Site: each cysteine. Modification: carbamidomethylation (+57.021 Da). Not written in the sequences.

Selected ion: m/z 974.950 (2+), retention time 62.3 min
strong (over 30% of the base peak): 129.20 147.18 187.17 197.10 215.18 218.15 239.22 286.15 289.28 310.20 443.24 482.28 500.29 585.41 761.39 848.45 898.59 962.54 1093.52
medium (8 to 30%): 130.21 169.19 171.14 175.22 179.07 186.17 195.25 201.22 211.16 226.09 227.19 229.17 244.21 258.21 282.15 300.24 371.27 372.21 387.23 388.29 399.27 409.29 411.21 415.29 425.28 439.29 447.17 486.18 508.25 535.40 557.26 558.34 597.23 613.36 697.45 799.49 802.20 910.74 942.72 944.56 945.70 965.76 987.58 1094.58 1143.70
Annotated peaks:
ion	m/z
y1 +K	147.18
y2 +A	218.15
y3 +A	289.28
y4 +V	388.29
y5 +M(ox)	535.40
y7 +PE	761.39
y8 +S	848.45
y9 +N	962.54
y10 +M	1093.52
b2 +(ac)-AT	215.18
b4 +ID	443.24
b5 +G	500.29
b6 +L	613.36
b9 +ENM	987.58
y1-H2O	129.20
y4-NH3	371.27
b2-H2O	197.10
b3-H2O	310.20
b4-H2O	425.28
a2	187.17
a3	300.24
a4	415.29
a6	585.41
y10 isotope	1094.58
Call: (ac)-ATIDGLENMNSPEM(ox)VAAK - 85%
Intensity explained: 50% | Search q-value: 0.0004 | Precursor neutral mass: 1947.885 Da | Residues whose order the peaks leave open: A1-T2, I3-D4, E7-N8, P12-E13

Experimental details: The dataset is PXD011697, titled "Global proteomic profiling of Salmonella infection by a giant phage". Sample conditions: organism: Salmonella enterica serovar Typhimurium; material: cells; medium: M9CA medium with glucose. The protein sample was treated with trypsin for digestion. The peptides were measured on Orbitrap Fusion Lumos. Fragments were measured at unit resolution, so match them within 0.5 m/z.